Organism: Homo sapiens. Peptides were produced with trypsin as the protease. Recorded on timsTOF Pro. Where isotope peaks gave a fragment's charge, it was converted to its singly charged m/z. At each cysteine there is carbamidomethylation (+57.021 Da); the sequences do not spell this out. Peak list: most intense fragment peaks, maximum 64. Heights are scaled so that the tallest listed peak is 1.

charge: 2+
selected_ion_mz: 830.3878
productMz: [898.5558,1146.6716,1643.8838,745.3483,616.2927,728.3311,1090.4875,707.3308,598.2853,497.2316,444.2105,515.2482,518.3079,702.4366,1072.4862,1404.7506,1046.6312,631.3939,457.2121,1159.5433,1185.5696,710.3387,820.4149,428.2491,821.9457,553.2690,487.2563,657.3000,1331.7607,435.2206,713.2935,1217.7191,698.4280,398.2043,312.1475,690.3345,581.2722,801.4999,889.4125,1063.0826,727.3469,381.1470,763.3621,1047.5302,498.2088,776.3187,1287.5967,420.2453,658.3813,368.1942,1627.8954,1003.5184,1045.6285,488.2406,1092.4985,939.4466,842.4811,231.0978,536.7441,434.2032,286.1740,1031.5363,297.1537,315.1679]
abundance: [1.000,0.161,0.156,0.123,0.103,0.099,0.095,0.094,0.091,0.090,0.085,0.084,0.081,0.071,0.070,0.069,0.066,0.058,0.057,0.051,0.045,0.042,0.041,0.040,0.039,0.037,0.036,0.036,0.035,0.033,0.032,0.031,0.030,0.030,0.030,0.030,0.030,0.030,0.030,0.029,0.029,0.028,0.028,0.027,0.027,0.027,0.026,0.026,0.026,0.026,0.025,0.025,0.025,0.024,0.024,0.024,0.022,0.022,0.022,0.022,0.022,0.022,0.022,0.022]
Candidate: NSLLGM[Oxidation]EGANSIFSGF
Probability correct: 85%
Theoretical neutral mass: 1658.7610 Da
Share of listed intensity explained: 10%
Backbone bonds with an ion: 5 of 15
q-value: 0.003
Source protein: Complement C1q subcomponent subunit B (C1QB, P02746)
Peptide ends: one end was not made by the enzyme
Matched peaks: 457.21 y4; 315.17 b3; 428.25 b4; 889.41 b9; 1090.49 b11; 297.15 b3-H2O; 1072.49 b11-H2O; 1185.57 b12-H2O